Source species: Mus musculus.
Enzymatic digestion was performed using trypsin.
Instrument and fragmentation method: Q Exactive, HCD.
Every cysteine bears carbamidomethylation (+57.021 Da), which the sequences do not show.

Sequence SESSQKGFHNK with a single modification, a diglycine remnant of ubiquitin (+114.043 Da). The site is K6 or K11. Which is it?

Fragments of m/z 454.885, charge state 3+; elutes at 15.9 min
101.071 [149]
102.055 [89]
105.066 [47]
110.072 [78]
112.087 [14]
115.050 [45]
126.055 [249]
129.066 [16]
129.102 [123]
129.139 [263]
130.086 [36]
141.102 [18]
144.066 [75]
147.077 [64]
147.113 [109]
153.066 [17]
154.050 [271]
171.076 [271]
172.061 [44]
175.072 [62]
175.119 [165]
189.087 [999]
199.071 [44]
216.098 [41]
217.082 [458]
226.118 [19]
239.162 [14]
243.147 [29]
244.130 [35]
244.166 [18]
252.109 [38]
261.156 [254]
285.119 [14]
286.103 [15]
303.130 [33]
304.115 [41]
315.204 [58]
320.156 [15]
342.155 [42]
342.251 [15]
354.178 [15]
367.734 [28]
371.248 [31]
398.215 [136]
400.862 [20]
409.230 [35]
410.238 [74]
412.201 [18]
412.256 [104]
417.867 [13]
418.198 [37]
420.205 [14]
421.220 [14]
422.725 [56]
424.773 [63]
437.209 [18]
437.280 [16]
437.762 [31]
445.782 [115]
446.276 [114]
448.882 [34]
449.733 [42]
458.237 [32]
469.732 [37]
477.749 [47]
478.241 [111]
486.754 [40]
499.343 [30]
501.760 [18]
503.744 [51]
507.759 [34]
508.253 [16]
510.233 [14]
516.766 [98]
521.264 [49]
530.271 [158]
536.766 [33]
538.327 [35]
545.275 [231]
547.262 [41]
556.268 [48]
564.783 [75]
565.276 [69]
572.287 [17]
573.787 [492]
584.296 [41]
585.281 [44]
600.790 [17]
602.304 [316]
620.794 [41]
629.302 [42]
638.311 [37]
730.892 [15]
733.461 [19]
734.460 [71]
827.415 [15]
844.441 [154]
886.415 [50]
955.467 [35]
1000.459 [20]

There is a fit between y1 at 147.113, y3 at 398.215 and y5 at 602.304 and K6, and none between y1 at 147.113, y3 at 398.215 and y5 at 602.304 and K11. The answer is K6, corresponding to SESSQK[GG]GFHNK.

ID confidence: 0.99
Peak annotations: 101.071 (immonium Q) | 102.055 (immonium E) | 110.072 (immonium H) | 129.102 (y1-H2O) | 130.086 (y1-NH3) | 147.077 (internal-SS-CO) | 147.113 (y1) | 175.072 (internal-SS) | 189.087 (a2) | 199.071 (b2-H2O) | 216.098 (internal-SQ) | 217.082 (b2) | 243.147 (y2-H2O) | 244.130 (y2-NH3) | 252.109 (internal-HN) | 261.156 (y2) | 285.119 (internal-SSQ-H2O) | 286.103 (b3-H2O) | 303.130 (internal-SSQ) | 304.115 (b3) | 342.155 (internal-GFH) | 398.215 (y3) | 422.725 (y6++) | 448.882 (precursor-H2O+++) | 458.237 (internal-SQK[GG]) | 478.241 (y7-NH3++) | 486.754 (y7++) | 521.264 (y8-H2O++) | 530.271 (y8++) | 564.783 (y9-H2O++) | 565.276 (y9-NH3++) | 573.787 (y9++) | 584.296 (internal-K[GG]GFH) | 585.281 (y5-NH3) | 602.304 (y5) | 629.302 (y10-H2O++) | 638.311 (y10++) | 827.415 (y6-NH3) | 844.441 (y6) | 955.467 (y7-NH3)